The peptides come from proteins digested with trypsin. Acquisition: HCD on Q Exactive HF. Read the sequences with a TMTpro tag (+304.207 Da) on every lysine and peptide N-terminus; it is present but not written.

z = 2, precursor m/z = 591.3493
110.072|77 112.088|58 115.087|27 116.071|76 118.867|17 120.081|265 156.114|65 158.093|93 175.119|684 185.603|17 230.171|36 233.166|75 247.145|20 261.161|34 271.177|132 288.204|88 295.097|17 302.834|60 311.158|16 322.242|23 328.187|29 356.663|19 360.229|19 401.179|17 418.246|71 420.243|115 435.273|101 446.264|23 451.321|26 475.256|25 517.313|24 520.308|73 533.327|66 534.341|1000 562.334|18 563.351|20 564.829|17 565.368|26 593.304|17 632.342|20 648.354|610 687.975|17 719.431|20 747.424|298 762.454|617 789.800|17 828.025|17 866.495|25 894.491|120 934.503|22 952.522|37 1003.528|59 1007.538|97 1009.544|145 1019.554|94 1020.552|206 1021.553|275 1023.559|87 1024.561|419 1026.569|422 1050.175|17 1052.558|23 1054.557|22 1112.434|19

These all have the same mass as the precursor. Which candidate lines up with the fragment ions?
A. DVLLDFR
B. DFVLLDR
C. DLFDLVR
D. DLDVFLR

Result: D, DLDVFLR. Matching b and y ions: 3 for A, 3 for B, 4 for C and 10 for D.

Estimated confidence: confident
Assignments: [(112.088, "immonium R-NH3"), (120.081, "immonium F"), (158.093, "y1-NH3"), (175.119, "y1"), (233.166, "internal FL-CO"), (247.145, "internal VF"), (261.161, "internal FL"), (271.177, "y2-NH3"), (288.204, "y2"), (328.187, "internal LDV"), (360.229, "internal VFL"), (418.246, "y3-NH3"), (420.243, "b1"), (435.273, "y3"), (475.256, "internal LDVF"), (517.313, "y4-NH3"), (533.327, "b2"), (534.341, "y4"), (632.342, "y5-NH3"), (648.354, "b3"), (719.431, "a4"), (747.424, "b4"), (762.454, "y6"), (866.495, "a5"), (894.491, "b5")]